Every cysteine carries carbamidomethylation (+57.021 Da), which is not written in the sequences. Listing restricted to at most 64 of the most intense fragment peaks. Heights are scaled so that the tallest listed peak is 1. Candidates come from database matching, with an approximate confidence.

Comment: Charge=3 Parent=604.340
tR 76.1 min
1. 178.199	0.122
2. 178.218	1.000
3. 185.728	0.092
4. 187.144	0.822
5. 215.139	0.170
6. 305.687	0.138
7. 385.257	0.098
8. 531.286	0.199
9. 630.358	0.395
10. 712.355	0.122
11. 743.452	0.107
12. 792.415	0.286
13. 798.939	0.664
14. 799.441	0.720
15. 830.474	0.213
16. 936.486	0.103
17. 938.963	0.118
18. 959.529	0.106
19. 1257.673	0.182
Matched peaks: y4 (531.286), y5 (630.358), y6 (743.452), y7 (830.474), y8 (959.529), y11 (1257.673), y13^2 (798.939), b2 (215.139), a2 (187.144), y13^2 iso1 (799.441)
Hits:
  TLPK(gg)GQLESIVENIR - almost certain
PTMs: a diglycine remnant of ubiquitin on K4
Molecular formula: C78H135N23O26
Theoretical neutral mass: 1809.9949 Da
Bond coverage: 7 of 14
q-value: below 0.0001
From protein: ATP-dependent 6-phosphofructokinase, liver type (PFKL, P17858)
Position in protein: 471-485
Species: Homo sapiens
Measured neutral mass: 1809.998 Da
Order not shown by the fragments: T1-L2, P3-K4, G5-L7, E12-R15

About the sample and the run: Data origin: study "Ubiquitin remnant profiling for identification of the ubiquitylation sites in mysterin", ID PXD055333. Species: Homo sapiens. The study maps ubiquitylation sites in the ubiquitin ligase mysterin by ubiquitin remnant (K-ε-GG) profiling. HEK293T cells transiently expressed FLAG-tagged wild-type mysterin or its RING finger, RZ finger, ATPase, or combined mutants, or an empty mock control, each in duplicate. Experimental condition: strain: HEK293T; material: cells; extract: K-ε-GG ubiquitin remnant peptide enrichment. enzyme=trypsin. Mass spectrometer Orbitrap Fusion Lumos, fragmentation HCD.